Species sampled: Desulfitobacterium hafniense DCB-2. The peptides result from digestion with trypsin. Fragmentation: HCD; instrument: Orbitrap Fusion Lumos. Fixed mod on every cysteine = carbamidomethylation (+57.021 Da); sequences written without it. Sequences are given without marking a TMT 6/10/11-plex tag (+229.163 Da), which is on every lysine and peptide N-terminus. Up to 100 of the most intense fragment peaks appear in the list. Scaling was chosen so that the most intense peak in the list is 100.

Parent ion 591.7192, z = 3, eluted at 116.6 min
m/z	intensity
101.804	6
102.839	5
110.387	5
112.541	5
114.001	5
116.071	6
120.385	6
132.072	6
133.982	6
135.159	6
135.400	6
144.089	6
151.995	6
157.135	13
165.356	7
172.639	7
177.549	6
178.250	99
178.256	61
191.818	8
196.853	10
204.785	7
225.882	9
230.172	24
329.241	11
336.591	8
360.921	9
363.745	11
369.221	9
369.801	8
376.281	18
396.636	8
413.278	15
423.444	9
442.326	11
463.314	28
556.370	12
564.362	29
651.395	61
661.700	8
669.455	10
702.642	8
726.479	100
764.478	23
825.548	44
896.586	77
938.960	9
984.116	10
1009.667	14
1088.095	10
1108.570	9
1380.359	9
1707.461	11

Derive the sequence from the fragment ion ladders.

Taking the precursor at m/z 591.7192 with its charge of 3+, we get a neutral mass of 1772.136 Da.

y ladder (C-terminus first), start = water + proton (19.018):
y1 376.281: +357.263 = K(+229.16)
y2 463.314: +87.033 = S
y3 564.362: +101.048 = T
y4 651.395: +87.033 = S
y5 764.478: +113.083 = L/I
From the last y ion to the whole peptide (MH+): 1008.67 = an unread stretch

b series, N-terminal end first, starting from the mass of a proton (1.007):
b1 329.241: +328.234 = V with the terminal +229.16
b2 442.326: +113.085 = L/I
b 556.370: +114.044 = possibly N, or G + G
b 669.455: +113.085 = L/I
b 726.479: +57.024 = G
b 825.548: +99.069 = V
b 896.586: +71.038 = A
b 1009.667: +113.081 = L/I

Sequence with mass gaps: VL[114.044 Da]LGVALLSTSK. L stands for leucine or isoleucine, which have the same mass.

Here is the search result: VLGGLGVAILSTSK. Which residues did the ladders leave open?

The gap of 114.044 is GG, calculated 114.043.
Its calculated mass is 1772.118 Da, and the precursor gives 1772.136.

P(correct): 99%
Labelled peaks:
- tag ion, 230.172
- b1, 329.241
- y1, 376.281
- b2, 442.326
- y2, 463.314
- b4, 556.370
- y3, 564.362
- y4, 651.395
- b5, 669.455
- b6, 726.479
- y5, 764.478
- b7, 825.548
- b8, 896.586
- b9, 1009.667